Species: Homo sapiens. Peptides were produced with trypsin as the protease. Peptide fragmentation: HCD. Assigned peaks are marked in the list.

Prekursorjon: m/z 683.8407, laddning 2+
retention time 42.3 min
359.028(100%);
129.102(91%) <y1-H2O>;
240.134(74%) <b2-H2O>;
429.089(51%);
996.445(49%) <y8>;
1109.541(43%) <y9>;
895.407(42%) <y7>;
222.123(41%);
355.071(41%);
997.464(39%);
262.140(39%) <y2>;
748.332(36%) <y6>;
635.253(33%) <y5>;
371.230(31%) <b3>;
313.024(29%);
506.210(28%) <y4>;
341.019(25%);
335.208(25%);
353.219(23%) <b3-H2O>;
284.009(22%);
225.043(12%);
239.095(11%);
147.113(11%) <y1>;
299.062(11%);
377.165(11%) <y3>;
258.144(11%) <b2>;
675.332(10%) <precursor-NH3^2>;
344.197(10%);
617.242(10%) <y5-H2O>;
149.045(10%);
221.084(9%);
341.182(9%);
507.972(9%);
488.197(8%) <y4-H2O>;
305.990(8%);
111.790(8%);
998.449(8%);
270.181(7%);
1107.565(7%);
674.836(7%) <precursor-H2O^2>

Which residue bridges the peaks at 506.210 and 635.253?
Spacing 129.043 -> glutamate (E), residue mass 129.043.

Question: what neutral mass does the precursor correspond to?
By the relation M = (m/z − 1.00728) × 2, M is 1365.667 Da.

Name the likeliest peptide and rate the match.
EKLTFLEEDDK, 99%